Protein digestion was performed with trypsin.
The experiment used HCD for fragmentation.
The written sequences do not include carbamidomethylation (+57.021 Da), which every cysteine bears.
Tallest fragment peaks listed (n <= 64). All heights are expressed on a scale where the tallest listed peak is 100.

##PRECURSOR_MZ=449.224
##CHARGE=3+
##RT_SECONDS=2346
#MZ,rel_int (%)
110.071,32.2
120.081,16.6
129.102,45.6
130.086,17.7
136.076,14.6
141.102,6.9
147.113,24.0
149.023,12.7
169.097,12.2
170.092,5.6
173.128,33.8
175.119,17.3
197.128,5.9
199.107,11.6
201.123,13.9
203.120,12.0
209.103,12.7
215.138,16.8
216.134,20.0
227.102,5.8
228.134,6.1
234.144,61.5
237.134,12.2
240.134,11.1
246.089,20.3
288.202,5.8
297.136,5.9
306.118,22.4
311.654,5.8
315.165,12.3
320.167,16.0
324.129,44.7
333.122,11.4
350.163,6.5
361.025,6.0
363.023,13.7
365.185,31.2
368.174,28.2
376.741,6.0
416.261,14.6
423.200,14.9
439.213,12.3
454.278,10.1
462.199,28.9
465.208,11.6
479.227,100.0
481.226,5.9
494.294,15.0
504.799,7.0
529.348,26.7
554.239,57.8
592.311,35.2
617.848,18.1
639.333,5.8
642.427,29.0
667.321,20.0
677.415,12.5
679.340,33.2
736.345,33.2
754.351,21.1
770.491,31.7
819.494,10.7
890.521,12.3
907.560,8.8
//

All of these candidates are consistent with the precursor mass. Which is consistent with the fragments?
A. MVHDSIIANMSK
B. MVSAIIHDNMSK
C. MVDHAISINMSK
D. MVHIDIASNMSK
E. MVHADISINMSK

Choice E, MVHADISINMSK. How many b and y ions does each candidate match? 5 for A, 4 for B, 9 for C, 5 for D and 11 for E.

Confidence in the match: confident
Peaks accounted for: H immonium 110.071; y1-H2O 129.102; y1-NH3 130.086; y1 147.113; int IS-CO 173.128; int IS 201.123; a2 203.120; int HA 209.103; y2-H2O 216.134; int IN 228.134; y2 234.144; int VH 237.134; int NM 246.089; int SIN 315.165; int HAD 324.129; int NMS 333.122; b3-H2O 350.163; y3 365.185; b3 368.174; int VHAD 423.200; b4 439.213; y4-NH3 462.199; y4 479.227; b5 554.239; y5 592.311; b6 667.321; y6 679.340; b7-H2O 736.345; b7 754.351